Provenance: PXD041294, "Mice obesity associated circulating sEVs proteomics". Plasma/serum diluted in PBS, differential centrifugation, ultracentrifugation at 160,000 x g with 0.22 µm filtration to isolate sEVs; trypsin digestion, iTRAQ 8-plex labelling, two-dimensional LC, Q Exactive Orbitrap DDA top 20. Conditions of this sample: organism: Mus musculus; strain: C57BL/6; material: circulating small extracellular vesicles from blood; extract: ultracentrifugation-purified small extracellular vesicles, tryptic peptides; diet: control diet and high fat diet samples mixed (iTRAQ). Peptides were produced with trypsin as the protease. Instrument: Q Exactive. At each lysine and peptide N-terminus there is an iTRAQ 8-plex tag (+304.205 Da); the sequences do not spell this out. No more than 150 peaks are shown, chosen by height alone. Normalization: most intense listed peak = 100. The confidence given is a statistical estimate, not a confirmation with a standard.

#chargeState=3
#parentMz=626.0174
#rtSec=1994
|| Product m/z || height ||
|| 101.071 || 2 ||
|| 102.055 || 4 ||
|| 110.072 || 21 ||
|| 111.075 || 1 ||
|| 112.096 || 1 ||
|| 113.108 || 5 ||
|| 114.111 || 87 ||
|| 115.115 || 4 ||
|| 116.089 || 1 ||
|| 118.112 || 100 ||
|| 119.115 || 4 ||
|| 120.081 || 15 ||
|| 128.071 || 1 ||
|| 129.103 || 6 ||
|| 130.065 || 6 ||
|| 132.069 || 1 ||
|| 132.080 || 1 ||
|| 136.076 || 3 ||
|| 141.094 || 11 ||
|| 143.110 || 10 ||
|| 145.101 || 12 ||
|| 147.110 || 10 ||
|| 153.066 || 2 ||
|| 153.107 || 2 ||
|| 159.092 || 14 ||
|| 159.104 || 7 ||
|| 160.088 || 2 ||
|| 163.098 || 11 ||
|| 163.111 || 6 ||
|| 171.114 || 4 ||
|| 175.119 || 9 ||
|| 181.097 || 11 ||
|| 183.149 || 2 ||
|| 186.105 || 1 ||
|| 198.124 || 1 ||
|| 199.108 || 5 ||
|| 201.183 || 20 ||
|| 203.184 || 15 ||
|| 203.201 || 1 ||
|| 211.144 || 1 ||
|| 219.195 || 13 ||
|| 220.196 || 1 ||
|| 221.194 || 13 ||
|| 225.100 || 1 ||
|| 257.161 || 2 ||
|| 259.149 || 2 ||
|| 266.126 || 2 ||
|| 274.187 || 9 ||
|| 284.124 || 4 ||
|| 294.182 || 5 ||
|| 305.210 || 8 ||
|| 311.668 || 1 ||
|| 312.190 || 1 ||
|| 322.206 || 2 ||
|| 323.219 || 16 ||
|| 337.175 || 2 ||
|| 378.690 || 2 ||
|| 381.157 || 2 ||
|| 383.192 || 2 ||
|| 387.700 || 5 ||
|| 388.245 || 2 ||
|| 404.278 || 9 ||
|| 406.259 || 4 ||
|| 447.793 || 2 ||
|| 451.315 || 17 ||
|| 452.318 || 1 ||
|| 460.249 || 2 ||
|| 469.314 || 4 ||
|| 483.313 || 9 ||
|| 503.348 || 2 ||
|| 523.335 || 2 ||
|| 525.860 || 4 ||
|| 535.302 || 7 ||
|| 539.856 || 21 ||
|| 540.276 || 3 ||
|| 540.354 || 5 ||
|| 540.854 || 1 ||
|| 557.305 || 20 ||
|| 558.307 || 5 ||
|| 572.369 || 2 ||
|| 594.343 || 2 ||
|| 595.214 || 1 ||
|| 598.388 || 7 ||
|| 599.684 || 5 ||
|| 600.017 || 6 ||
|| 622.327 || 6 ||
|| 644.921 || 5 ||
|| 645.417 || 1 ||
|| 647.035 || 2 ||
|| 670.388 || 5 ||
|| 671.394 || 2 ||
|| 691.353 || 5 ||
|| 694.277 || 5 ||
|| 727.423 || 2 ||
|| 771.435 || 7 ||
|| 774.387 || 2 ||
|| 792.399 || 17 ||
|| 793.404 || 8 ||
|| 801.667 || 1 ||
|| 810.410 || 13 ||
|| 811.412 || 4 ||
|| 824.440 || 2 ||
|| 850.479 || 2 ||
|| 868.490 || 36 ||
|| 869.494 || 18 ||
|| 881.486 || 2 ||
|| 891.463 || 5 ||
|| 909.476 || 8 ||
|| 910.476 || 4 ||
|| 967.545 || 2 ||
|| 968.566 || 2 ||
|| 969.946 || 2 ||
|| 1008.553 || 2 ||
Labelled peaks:
* 102.06 = Imm-E
* 113.11 = tag reporter
* 114.11 = tag reporter
* 115.12 = tag reporter
* 118.11 = tag reporter
* 119.12 = tag reporter
* 175.12 = y1
* 257.16 = y2-NH3
* 274.19 = y2
* 284.12 = internal PGE
* 294.18 = internal PTL-H2O
* 305.21 = intact tag
* 312.19 = internal PTL
* 383.19 = internal PGEV
* 406.26 = b1
* 460.25 = y4
* 535.30 = b2
* 540.28 = y5-NH3
* 557.31 = y5
* 558.31 = y5 isotope
* 594.34 = a3
* 622.33 = b3
* 670.39 = y6
* 671.39 = y6 isotope
* 691.35 = b4-H2O
* 771.44 = y7
* 792.40 = b5-H2O
* 793.40 = b5-H2O isotope
* 810.41 = b5
* 811.41 = b5 isotope
* 850.48 = y8-H2O
* 868.49 = y8
* 869.49 = y8 isotope
* 881.49 = a6
* 891.46 = b6-H2O
* 909.48 = b6
* 910.48 = b6 isotope
* 967.55 = y9
* 1008.55 = b7
ID: TESSTVVPTLPGEVR 99%
Calculated mass: 1875.0256 Da | Mass error: +2.5 ppm | Explained intensity: 52% | Bond coverage: 12 of 14 | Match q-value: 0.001 | Neutral mass: 1875.030 Da